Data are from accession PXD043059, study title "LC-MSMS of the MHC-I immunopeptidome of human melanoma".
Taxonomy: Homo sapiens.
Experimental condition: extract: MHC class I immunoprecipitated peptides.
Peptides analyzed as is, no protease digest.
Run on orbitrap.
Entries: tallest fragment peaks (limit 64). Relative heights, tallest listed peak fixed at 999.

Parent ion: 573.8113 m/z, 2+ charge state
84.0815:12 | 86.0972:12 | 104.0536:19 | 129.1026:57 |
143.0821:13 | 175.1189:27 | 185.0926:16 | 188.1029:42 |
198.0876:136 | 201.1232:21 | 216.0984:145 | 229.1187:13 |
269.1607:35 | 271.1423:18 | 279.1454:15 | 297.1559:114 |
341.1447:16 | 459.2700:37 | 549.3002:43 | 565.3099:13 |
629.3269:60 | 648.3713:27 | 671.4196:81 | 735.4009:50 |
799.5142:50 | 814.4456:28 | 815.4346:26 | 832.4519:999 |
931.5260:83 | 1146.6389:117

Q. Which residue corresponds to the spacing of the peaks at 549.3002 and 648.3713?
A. Observed 99.0711, residue mass 99.0684, matched to valine (V).

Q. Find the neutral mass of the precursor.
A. The value is 1145.608 Da, the product of (m/z − 1.00728) and 2.

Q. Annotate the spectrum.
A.
y(1): 175.1189
y(5): 549.3002
y(6): 648.3713
y(7): 735.4009
y(8): 832.4519
y(9): 931.5260
b(2): 216.0984
y(8)-18: 814.4456
y(8)-17: 815.4346
b(2)-18: 198.0876
b(3)-18: 297.1559
a(2): 188.1029
PS internal: 185.0926
TV internal: 201.1232
imm. L/I: 86.0972

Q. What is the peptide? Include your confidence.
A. NTVPSVSSISR
Assignment confidence: firm, 99%
Next best: nothing close

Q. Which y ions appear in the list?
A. y1, y5, y6, y7, y8 and y9.